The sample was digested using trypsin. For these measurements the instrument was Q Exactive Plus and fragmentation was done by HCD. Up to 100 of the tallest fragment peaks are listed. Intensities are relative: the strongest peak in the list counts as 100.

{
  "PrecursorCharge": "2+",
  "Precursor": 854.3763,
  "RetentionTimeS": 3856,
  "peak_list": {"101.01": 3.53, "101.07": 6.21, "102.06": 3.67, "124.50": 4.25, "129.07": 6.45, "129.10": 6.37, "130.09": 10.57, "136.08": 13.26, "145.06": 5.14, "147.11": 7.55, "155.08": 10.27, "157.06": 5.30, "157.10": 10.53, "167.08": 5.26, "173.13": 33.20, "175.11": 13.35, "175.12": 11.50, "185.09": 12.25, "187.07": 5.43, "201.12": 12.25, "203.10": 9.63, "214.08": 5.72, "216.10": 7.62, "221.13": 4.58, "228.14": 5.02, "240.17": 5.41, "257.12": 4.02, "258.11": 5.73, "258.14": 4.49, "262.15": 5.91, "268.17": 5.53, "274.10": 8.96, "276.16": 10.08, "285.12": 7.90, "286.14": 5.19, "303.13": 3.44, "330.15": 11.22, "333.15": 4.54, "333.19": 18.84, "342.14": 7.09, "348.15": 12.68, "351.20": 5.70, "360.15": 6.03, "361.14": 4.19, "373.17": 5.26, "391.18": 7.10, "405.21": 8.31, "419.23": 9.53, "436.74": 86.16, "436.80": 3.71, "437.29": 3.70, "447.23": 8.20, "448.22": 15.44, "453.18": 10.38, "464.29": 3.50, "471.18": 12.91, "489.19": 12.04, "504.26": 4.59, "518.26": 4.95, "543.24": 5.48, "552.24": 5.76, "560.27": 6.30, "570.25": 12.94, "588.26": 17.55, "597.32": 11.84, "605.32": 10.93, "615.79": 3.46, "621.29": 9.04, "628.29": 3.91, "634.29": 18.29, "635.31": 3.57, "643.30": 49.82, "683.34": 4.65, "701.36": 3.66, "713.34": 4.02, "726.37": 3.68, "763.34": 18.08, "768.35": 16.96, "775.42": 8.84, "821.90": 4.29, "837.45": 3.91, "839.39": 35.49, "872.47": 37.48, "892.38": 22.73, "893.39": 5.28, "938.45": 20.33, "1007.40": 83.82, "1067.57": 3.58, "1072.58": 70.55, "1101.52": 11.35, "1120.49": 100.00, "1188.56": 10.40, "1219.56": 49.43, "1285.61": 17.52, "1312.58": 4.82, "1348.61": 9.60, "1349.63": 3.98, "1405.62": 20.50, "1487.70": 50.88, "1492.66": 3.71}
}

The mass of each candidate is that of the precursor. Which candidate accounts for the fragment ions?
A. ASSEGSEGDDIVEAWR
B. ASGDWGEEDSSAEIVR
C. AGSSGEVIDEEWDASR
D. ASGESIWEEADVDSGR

Candidate C.

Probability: 99%
Annotation:
101.07 → a2+
102.06 → E immonium
129.07 → b2+
175.12 → y1+
216.10 → b3+
262.15 → y2+
274.10 → int SGE
285.12 → b4-H2O+
286.14 → int GEV
303.13 → b4+
333.19 → y3+
342.14 → b5-H2O+
360.15 → b5+
373.17 → int SGEV
448.22 → y4+
471.18 → b6-H2O+
489.19 → b6+
552.24 → y9-NH3++
570.25 → b7-H2O+
588.26 → b7+
634.29 → y5+
683.34 → b8-H2O+
763.34 → y6+
892.38 → y7+
1007.40 → y8+
1120.49 → y9+
1219.56 → y10+
1348.61 → y11+
1405.62 → y12+
1492.66 → y13+